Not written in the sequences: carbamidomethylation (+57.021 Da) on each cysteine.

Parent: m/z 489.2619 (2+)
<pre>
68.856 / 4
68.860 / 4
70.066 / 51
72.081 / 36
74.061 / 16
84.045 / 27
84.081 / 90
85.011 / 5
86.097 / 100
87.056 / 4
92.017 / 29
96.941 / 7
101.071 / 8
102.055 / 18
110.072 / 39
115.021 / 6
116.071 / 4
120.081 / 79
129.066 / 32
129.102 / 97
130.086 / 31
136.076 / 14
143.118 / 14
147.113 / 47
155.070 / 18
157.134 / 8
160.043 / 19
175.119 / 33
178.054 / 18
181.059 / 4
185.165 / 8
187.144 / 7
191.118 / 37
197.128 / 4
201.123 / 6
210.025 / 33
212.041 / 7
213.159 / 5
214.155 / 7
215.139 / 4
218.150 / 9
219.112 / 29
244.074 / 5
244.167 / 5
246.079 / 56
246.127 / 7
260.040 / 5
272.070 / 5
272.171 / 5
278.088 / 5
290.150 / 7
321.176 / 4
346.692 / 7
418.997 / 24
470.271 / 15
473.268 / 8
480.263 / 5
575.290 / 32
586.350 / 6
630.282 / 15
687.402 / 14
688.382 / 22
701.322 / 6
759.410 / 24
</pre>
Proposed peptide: AFAINSAQR (good)
Modifications: none
Molecular formula: C42H68N14O13
Cleavages seen: 4 of 8
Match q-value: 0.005
Protein match: LD38375p (Dmel\CG7728, Q9VVC9)
Order not fixed by the main ion series: A1-F2, N5-Q8
Peak labels:
  86.097 immonium L/I
  120.081 immonium F
  191.118 a2
  175.119 y1
  575.290 y5
  219.112 b2
  84.045 immonium Q-NH3
  759.410 y7
  101.071 immonium Q
  290.150 b3
  87.056 immonium N

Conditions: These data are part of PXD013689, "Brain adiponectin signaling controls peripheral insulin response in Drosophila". Sample species: Drosophila melanogaster. Sample conditions: material: whole larvae lysate; extract: anti-Myc immunoprecipitation. Digestion enzyme: trypsin. The measurements were made on Q Exactive.